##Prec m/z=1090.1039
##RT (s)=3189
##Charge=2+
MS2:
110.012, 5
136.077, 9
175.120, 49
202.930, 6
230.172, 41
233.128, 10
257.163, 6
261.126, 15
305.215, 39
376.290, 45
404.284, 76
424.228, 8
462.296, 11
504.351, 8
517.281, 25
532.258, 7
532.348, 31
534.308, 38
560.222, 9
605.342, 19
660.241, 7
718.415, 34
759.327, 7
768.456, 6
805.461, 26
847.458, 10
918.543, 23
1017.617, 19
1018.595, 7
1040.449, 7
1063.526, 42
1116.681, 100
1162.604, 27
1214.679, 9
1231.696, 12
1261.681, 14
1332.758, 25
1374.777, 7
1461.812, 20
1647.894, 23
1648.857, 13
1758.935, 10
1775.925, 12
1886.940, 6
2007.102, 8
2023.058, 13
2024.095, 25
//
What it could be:
1) [+304.2071]-VQGEETDVVLSLAPYVR (confidence 0.99)
Calculated mass: 2178.1857 Da | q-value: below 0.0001 | Protein match: Neural cell adhesion molecule L1-like protein (Chl1, P70232) | Position in protein: 665-681 | Order taken from the database: G3-E4, S11-L12, P14-V16
Assigned peaks: 136.077 is Imm-Y, 175.120 is y1, 233.128 is int. PY-CO, 257.163 is y2-NH3, 261.126 is int. PY, 305.215 is cleaved tag, 376.290 is a1, 404.284 is b1, 504.351 is a2, 517.281 is y4-NH3, 532.348 is b2, 534.308 is y4, 605.342 is y5, 718.415 is b4, 805.461 is y7, 847.458 is b5, 918.543 is y8, 1017.617 is y9, 1063.526 is b7, 1116.681 is y10, 1162.604 is b8, 1214.679 is y11-NH3, 1231.696 is y11, 1261.681 is b9, 1332.758 is y12, 1461.812 is y13, 1775.925 is y16

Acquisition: The material is from Mus musculus. Sample details: material: medial prefrontal cortex. Digestion enzyme: trypsin. Spectra from Orbitrap Fusion Lumos.